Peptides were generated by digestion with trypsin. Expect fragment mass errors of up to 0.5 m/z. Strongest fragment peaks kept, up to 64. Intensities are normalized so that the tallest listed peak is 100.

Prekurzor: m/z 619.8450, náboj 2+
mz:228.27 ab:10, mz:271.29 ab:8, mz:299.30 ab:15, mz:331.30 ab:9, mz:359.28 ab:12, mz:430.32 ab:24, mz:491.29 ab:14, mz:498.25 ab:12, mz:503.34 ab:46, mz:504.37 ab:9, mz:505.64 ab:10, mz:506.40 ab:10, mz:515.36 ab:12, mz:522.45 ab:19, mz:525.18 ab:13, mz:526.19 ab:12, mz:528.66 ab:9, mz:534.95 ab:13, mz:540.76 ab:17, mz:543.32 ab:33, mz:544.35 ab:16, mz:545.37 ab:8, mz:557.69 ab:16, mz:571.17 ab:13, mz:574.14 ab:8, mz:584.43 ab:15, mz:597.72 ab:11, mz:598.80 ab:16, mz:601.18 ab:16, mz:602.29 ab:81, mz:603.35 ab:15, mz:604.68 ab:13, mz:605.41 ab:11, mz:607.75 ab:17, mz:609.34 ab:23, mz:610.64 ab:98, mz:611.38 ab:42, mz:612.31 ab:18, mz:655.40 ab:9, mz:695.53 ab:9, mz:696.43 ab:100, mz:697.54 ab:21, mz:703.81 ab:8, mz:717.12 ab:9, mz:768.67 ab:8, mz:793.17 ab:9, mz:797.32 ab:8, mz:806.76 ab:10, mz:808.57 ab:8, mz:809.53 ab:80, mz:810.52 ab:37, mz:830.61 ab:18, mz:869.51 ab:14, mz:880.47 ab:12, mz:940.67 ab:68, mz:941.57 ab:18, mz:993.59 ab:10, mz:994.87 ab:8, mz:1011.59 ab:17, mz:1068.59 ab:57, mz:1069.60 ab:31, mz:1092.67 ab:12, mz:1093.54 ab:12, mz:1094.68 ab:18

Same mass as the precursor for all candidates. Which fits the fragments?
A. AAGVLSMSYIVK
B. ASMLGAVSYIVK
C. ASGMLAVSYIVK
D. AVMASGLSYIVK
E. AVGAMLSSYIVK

E, i.e. AVGAMLSSYIVK. Matching b and y ions: 10 for A, 9 for B, 9 for C, 10 for D and 19 for E.

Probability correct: 99%
Annotated peaks:
- y6, 696.43
- precursor-H2O²⁺, 610.64
- y7, 809.53
- y8, 940.67
- y10, 1068.59
- y7 iso1, 810.52
- b6, 543.32
- y10 iso1, 1069.60
- b5, 430.32
- y5, 609.34
- y6 iso1, 697.54
- y4, 522.45
- y8 iso1, 941.57
- y9, 1011.59
- y11²⁺, 584.43
- b4, 299.30
- y10²⁺, 534.95
- a6, 515.36
- b11, 1092.67
- b9, 880.47
- y3, 359.28
- b10 or y9-H2O, 993.59
- b3 or y2-H2O, 228.27
- y9²⁺, 506.40
- a4, 271.29